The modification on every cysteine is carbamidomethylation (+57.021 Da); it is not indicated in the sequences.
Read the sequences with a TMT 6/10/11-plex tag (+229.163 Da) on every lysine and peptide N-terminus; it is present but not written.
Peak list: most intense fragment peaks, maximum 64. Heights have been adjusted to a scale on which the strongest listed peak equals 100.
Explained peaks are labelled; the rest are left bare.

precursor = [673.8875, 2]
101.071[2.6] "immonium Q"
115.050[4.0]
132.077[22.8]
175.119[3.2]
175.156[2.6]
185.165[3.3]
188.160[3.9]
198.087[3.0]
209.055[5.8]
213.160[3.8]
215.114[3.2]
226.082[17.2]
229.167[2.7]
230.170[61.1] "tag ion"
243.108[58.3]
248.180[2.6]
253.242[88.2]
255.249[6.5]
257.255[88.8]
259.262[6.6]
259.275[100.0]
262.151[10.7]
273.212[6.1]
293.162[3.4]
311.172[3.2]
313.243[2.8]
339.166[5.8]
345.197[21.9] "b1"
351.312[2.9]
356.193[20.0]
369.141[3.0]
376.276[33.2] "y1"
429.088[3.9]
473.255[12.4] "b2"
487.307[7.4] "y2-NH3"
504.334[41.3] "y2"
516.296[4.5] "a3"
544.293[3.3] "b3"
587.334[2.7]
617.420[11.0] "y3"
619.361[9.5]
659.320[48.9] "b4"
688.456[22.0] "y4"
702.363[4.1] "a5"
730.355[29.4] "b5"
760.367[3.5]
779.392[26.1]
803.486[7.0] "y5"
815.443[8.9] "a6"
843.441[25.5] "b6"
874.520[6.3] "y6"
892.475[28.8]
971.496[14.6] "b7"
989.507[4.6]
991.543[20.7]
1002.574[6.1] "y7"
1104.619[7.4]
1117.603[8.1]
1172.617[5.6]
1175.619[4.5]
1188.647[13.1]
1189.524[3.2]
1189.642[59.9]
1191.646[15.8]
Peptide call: DQADALQK
Confidence: 0.99
PTMs: only the fixed ones
Molecular formula: C52[13C]8H101N13[15N]2O19
Theoretical neutral mass: 1345.7607 Da
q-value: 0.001
Protein: Centrosomal protein CEP135 (MGAL_10B079780, A0A8B6DNA3)
Residues: 477-484
Measured neutral mass: 1345.760 Da

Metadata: The sample was obtained from Mytilus galloprovincialis. Conditions of this sample: run type: fraction series; material: gills; mixed conditions: control, solvent control (acetone) and TDCPP 10 µg/L at 7 and 28 days; extract: high pH reversed-phase peptide fraction; fraction: fraction 2. Enzymatic digestion was performed using trypsin. Spectra were acquired on LTQ Orbitrap Elite.